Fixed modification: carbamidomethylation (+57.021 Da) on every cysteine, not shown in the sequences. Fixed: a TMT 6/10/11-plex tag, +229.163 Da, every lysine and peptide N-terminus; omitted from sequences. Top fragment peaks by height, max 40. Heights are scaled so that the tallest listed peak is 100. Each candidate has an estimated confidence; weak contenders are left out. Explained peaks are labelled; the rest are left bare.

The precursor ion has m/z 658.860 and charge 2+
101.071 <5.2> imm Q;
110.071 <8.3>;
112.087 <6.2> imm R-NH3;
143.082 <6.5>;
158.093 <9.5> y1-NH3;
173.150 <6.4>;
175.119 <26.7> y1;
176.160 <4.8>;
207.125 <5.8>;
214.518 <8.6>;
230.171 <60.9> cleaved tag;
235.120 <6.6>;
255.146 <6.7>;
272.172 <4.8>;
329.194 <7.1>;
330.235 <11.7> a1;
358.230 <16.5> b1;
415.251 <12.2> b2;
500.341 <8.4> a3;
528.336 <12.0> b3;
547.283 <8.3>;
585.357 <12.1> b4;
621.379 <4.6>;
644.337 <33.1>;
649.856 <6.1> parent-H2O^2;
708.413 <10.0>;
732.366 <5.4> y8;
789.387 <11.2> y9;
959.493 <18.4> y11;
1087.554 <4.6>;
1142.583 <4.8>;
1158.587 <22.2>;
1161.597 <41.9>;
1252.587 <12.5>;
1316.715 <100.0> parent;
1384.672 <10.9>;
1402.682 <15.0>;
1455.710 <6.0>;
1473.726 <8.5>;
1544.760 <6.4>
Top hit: QGLGPSGTSGAR [0.90]
Modifications: only the fixed ones
Calculated mass: 1315.7047 Da
Bonds covered: 5 of 11
Source protein: General transcription factor 3C polypeptide 5 (GTF3C5, Q9Y5Q8)
Protein positions: 368-379
Observed mass: 1315.705 Da

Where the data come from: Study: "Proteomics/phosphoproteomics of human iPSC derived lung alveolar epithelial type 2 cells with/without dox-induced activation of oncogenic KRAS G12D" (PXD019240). Species: Homo sapiens. The sample: strain: iPSC line with NKX2-1 GFP and SFTPC tdTomato reporters; material: iPSC-derived alveolar epithelial type 2 cells; genotype: doxycycline-inducible KRAS G12D in AAVS1; extract: whole proteome; tmt mix: doxycycline vs vehicle. Digestion was done with trypsin. The spectra were recorded on Q Exactive HF-X. Multiply charged fragments may be listed at their singly charged m/z, since the data were charge-deconvoluted.